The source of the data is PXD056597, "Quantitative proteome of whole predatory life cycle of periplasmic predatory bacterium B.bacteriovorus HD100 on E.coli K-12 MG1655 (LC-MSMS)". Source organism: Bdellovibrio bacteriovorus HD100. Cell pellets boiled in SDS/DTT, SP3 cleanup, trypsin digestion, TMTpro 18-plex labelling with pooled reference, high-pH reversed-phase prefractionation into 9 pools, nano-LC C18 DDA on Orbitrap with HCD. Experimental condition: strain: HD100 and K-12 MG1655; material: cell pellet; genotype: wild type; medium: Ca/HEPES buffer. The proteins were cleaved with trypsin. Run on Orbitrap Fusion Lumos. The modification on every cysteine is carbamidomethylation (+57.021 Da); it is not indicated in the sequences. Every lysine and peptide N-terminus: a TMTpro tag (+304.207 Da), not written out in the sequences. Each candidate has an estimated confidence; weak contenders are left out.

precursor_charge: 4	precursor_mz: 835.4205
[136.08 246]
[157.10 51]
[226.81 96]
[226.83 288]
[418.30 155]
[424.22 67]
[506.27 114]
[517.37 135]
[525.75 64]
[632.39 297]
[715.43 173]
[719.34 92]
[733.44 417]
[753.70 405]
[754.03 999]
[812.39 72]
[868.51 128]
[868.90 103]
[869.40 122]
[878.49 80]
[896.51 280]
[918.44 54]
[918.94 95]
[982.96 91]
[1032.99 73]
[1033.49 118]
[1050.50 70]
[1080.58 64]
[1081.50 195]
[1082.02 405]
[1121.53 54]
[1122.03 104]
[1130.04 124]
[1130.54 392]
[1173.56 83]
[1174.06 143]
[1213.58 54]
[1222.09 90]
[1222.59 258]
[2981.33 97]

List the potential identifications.
1. LVDTYPSPPTQVNWLGTDESGRDVMTR (very high)

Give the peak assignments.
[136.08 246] Y immonium
[157.10 51] ?
[226.81 96] ?
[226.83 288] ?
[418.30 155] b1
[424.22 67] PPTQ internal
[506.27 114] y4
[517.37 135] b2
[525.75 64] y9^2+
[632.39 297] b3
[715.43 173] b4-18
[719.34 92] ?
[733.44 417] b4
[753.70 405] y20^3+
[754.03 999] y20^3+ iso1
[812.39 72] ?
[868.51 128] a5
[868.90 103] y15^2+
[869.40 122] y23^3+
[878.49 80] b5-18
[896.51 280] b5
[918.44 54] y16^2+
[918.94 95] y16^2+ iso1
[982.96 91] ?
[1032.99 73] y18^2+
[1033.49 118] y18^2+ iso1
[1050.50 70] y9
[1080.58 64] b7
[1081.50 195] y19^2+
[1082.02 405] ?
[1121.53 54] y20-17^2+
[1122.03 104] y20-17^2+ iso1
[1130.04 124] y20^2+
[1130.54 392] ?
[1173.56 83] y21^2+
[1174.06 143] y21^2+ iso1
[1213.58 54] y22-17^2+
[1222.09 90] y22^2+
[1222.59 258] y22^2+ iso1
[2981.33 97] ?

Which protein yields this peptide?
Dipeptide transport system permease protein (dppC, Q6MQU7), residues 108 to 134.

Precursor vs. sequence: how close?
theoretical_mz=835.4216; error=-1.3 ppm.

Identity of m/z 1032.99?
What appears at m/z 1032.99 is y18^2+, namely the last 18 residues (TQVNWLGTDESGRDVMTR), charge 2+.